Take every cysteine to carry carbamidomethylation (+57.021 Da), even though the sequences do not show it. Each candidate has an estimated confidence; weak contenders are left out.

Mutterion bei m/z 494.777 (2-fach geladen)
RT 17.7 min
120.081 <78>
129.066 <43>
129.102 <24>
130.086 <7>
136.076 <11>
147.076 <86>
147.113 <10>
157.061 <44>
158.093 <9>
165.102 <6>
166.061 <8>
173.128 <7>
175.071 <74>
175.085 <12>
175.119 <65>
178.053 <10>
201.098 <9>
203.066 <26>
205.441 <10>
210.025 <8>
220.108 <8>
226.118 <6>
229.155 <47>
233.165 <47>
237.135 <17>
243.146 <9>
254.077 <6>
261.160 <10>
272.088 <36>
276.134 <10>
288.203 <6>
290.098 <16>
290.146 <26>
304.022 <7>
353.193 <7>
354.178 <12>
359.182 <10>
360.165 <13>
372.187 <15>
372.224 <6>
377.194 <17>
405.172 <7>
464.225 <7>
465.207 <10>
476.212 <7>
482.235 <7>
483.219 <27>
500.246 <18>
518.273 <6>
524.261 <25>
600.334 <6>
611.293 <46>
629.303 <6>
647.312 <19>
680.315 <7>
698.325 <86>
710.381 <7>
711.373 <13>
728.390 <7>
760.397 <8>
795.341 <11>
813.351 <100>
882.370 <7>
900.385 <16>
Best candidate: no confident match

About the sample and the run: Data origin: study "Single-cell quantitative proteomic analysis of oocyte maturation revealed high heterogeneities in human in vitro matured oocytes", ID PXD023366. The specimen is from Homo sapiens. The sample: material: oocyte (single cell); time: metaphase II; treatment: in vitro maturation. The digestion used trypsin. Measured on Q Exactive HF (HCD).